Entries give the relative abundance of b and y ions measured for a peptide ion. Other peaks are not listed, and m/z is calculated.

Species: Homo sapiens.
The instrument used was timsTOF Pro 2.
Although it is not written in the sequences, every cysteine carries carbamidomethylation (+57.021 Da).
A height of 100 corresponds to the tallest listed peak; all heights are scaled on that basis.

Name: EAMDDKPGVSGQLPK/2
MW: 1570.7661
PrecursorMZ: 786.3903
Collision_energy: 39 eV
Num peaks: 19
244.166 66 y2
332.127 60 b3
357.250 34 y3
447.154 53 b4
485.308 70 y4
542.330 49 y5
562.181 37 b5
629.362 40 y6
690.276 63 b6
728.430 56 y7
785.452 38 y8
787.329 100 b7
844.351 52 b8
882.504 61 y9
943.419 30 b9
1010.599 22 y10
1087.472 38 b11
1215.531 5 b12
1240.653 38 y12

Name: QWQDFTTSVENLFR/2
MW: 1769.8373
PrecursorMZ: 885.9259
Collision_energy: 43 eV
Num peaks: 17
315.145 82 b2
322.187 43 y2
435.271 44 y3
443.204 75 b3
549.314 95 y4
558.231 46 b4
678.357 60 y5
705.299 25 b5
777.425 70 y6
806.347 55 b6
864.457 100 y7
907.394 23 b7
965.505 75 y8
1066.553 74 y9
1213.621 21 y10
1328.648 40 y11
1456.707 11 y12

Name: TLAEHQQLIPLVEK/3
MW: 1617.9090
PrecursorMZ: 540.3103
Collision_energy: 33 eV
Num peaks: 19
276.155 44 y2
375.224 44 y3
404.701 30 b7++
415.219 64 b4
488.308 56 y4
552.278 37 b5
585.361 100 y5
602.856 87 y10++
672.388 10 b12++
680.336 58 b6
698.445 53 y6
702.896 41 y12++
759.438 25 y13++
808.395 25 b7
811.529 29 y7
921.479 18 b8
939.587 20 y8
1034.563 37 b9
1067.646 18 y9

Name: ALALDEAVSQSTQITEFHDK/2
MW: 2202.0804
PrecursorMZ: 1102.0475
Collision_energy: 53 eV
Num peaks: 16
256.166 100 b3
369.250 38 b4
399.199 40 y3
484.277 37 b5
546.267 19 y4
613.319 48 b6
675.310 51 y5
684.356 42 b7
776.357 91 y6
783.425 70 b8
870.457 38 b9
889.441 42 y7
1085.547 51 b11
1186.595 26 b12
1205.580 55 y10
1420.670 23 y12

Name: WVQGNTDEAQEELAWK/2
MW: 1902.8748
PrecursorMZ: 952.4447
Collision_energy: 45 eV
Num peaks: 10
333.192 90 y2
414.214 97 b3
471.235 83 b4
775.398 67 y6
801.353 42 b7
903.457 82 y7
930.395 100 b8
974.494 45 y8
1319.611 50 y11
1490.676 63 y13

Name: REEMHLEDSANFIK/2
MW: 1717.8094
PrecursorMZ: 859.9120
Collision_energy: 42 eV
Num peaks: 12
407.265 100 y3
415.194 77 b3
546.234 10 b4
679.377 41 y6
683.293 99 b5
794.404 65 y7
796.377 62 b6
925.420 95 b7
1127.479 59 b9
1173.590 57 y10
1198.516 49 b10
1459.627 41 b12